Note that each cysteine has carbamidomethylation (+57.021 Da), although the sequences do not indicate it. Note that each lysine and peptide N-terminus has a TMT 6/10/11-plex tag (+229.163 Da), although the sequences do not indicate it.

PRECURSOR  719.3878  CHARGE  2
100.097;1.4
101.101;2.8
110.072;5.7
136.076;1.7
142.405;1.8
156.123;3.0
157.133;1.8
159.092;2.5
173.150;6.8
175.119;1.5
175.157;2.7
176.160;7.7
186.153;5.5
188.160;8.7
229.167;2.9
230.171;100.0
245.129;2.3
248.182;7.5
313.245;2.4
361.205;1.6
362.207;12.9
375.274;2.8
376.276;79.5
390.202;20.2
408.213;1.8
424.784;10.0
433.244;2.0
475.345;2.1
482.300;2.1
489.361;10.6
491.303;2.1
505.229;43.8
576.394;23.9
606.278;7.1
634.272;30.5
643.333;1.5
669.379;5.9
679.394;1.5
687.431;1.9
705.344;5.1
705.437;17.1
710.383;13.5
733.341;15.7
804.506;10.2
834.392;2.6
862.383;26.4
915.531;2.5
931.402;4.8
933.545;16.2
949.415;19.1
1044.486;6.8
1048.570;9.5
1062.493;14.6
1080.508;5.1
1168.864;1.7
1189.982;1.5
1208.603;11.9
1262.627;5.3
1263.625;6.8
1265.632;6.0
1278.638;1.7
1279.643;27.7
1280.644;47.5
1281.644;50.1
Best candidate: CDEVESLK (confidence 99%)
Modified residues: only the fixed ones
Chemical formula: C55[13C]8H106N12[15N]2O21S
Mass error: +1.6 ppm
Cleavages seen: 7 of 7
Protein match: Integrin beta (ITGB1, I3J716)
Location: 75-82
Organism: Oreochromis niloticus
Measured neutral mass: 1436.761 Da
Residues whose order the peaks leave open: none
Marked peaks:
100.097;1.4 [n/a]
101.101;2.8 [n/a]
110.072;5.7 [n/a]
136.076;1.7 [n/a]
142.405;1.8 [n/a]
156.123;3.0 [n/a]
157.133;1.8 [n/a]
159.092;2.5 [n/a]
173.150;6.8 [n/a]
175.119;1.5 [n/a]
175.157;2.7 [n/a]
176.160;7.7 [n/a]
186.153;5.5 [n/a]
188.160;8.7 [n/a]
229.167;2.9 [n/a]
230.171;100.0 [tag ion]
245.129;2.3 [n/a]
248.182;7.5 [n/a]
313.245;2.4 [n/a]
361.205;1.6 [n/a]
362.207;12.9 [a1+]
375.274;2.8 [n/a]
376.276;79.5 [y1+]
390.202;20.2 [b1+]
408.213;1.8 [n/a]
424.784;10.0 [n/a]
433.244;2.0 [n/a]
475.345;2.1 [n/a]
482.300;2.1 [n/a]
489.361;10.6 [y2+]
491.303;2.1 [n/a]
505.229;43.8 [b2+]
576.394;23.9 [y3+]
606.278;7.1 [a3+]
634.272;30.5 [b3+]
643.333;1.5 [n/a]
669.379;5.9 [n/a]
679.394;1.5 [n/a]
687.431;1.9 [y4-H2O+]
705.344;5.1 [a4+]
705.437;17.1 [y4+]
710.383;13.5 [parent-H2O++]
733.341;15.7 [b4+]
804.506;10.2 [y5+]
834.392;2.6 [a5+]
862.383;26.4 [b5+]
915.531;2.5 [y6-H2O+]
931.402;4.8 [b6-H2O+]
933.545;16.2 [y6+]
949.415;19.1 [b6+]
1044.486;6.8 [b7-H2O+]
1048.570;9.5 [y7+]
1062.493;14.6 [b7+]
1080.508;5.1 [n/a]
1168.864;1.7 [n/a]
1189.982;1.5 [n/a]
1208.603;11.9 [n/a]
1262.627;5.3 [n/a]
1263.625;6.8 [n/a]
1265.632;6.0 [n/a]
1278.638;1.7 [n/a]
1279.643;27.7 [n/a]
1280.644;47.5 [n/a]
1281.644;50.1 [n/a]

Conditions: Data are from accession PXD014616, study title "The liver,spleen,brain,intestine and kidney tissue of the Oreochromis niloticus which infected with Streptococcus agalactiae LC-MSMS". Taxon: Oreochromis niloticus niloticus. The sample: fraction: 5. enzyme=trypsin. Instrument and fragmentation method: Q Exactive, HCD.